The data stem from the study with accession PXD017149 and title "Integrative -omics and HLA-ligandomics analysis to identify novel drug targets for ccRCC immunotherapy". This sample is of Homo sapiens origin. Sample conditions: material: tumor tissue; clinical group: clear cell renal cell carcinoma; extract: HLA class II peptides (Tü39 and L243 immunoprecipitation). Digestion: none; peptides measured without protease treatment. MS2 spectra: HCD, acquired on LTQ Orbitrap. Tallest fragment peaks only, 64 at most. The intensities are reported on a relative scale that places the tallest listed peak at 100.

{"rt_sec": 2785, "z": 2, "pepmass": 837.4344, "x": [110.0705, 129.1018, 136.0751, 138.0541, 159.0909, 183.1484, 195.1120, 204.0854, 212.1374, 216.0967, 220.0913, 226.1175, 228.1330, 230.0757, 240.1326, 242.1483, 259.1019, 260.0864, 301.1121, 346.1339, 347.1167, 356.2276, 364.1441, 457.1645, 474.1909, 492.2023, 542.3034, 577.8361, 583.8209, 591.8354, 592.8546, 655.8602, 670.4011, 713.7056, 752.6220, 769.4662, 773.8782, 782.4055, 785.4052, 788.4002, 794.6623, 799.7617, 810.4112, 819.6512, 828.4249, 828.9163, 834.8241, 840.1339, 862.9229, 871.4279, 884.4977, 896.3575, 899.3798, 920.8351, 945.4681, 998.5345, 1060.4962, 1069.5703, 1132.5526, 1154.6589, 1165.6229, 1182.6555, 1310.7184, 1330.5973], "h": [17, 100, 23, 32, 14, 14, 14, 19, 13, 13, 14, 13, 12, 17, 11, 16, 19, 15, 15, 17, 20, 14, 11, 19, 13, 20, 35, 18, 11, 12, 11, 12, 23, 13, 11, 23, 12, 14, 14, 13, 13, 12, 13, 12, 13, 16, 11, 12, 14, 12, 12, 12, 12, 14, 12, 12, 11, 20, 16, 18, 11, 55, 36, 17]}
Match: KVQWKVDNALQSGNS
P(correct): 99%
Competing matches: n/a
Molecular formula: C72H116N22O24; Calculated mass: 1672.8533 Da; Precursor error: +0.6 ppm; Cleavages seen: 10 of 14; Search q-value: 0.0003; Measured neutral mass: 1672.854 Da; Order taken from the database: K1-Q3, S12-G13, N14-S15
Peaks accounted for: imm(W) at 159.0909 | internal QS at 216.0967 | y2 at 220.0913 | internal VQ at 228.1330 | internal DN at 230.0757 | internal LQ at 242.1483 | y3-H2O at 259.1019 | y3-NH3 at 260.0864 | internal DNA at 301.1121 | y4-H2O at 346.1339 | y4-NH3 at 347.1167 | b3 at 356.2276 | y4 at 364.1441 | y5-H2O at 474.1909 | y5 at 492.2023 | b4 at 542.3034 | b10++ at 591.8354 | b11++ at 655.8602 | b5 at 670.4011 | b6 at 769.4662 | precursor-H2O++ at 828.4249 | precursor-NH3++ at 828.9163 | b7 at 884.4977 | b8 at 998.5345 | b9 at 1069.5703 | y11 at 1132.5526 | a10 at 1154.6589 | b10-NH3 at 1165.6229 | b10 at 1182.6555 | b11 at 1310.7184